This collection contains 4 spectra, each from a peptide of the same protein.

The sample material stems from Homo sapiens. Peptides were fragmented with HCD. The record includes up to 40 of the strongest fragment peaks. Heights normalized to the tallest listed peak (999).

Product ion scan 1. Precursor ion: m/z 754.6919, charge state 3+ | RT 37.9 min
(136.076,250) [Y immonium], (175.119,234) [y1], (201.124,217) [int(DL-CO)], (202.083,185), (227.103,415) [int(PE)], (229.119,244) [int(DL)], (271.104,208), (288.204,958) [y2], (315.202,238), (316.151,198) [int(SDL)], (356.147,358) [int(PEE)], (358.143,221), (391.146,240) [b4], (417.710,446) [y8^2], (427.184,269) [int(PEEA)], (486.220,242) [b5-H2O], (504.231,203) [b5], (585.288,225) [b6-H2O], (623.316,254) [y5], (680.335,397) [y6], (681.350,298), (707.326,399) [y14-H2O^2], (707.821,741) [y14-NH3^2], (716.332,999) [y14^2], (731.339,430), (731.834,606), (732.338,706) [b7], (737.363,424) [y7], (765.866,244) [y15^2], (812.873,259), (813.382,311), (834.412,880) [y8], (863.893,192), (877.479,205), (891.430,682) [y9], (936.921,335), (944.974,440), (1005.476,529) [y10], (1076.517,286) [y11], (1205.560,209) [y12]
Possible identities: {"STSDLVEVPEEANGPGGGYDLR": "99%"}

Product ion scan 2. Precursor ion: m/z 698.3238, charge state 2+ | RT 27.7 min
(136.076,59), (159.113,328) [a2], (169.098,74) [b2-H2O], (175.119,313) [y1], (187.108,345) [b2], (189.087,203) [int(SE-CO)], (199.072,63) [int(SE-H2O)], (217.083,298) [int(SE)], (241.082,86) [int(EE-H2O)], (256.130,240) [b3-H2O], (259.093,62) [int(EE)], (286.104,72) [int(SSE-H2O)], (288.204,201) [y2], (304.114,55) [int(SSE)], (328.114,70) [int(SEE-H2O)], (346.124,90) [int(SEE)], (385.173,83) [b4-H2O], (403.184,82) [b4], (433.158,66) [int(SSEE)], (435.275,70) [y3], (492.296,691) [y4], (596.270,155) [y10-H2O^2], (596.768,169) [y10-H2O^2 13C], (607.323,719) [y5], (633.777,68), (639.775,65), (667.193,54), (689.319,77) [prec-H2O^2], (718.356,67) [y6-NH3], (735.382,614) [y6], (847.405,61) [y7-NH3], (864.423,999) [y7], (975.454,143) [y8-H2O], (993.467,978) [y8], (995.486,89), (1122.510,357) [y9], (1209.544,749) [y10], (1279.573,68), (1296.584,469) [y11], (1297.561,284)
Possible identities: {"VSSEEEQDGFIR": "99%"}

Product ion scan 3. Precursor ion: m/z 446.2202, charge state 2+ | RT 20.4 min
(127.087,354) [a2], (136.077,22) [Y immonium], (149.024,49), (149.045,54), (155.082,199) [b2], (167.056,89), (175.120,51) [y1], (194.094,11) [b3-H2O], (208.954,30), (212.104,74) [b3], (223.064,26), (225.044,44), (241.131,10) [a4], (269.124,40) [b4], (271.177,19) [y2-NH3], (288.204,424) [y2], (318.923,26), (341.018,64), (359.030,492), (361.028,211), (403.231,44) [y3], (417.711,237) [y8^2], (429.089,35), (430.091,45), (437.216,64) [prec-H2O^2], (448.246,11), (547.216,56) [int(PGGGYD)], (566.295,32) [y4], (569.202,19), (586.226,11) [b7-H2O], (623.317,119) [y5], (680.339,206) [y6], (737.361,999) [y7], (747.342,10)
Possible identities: {"GPGGGYDLR": "99%"}

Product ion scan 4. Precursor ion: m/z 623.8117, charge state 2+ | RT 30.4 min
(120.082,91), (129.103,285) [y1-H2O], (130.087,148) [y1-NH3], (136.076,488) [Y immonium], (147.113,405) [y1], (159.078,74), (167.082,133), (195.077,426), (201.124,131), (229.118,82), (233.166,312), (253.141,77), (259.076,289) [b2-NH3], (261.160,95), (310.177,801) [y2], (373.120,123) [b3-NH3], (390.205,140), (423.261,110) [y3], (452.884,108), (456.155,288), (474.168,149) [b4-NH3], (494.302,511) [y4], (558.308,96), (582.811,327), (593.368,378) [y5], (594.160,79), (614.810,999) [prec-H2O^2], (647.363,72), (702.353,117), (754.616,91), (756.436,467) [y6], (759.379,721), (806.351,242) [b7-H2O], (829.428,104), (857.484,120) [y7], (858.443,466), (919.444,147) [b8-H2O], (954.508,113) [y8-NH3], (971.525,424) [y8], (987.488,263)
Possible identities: {"QM(ox)NTYVALYK": "99%"}

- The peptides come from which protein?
  SH3 and cysteine-rich domain-containing protein (STAC, Q99469).

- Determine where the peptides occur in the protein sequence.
  STSDLVEVPEEANGPGGGYDLR (229-250), GPGGGYDLR (242-250), QMNTYVALYK (286-295), VSSEEEQDGFIR (373-384).

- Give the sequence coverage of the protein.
  Sequence coverage: 44/402 residues, 11%.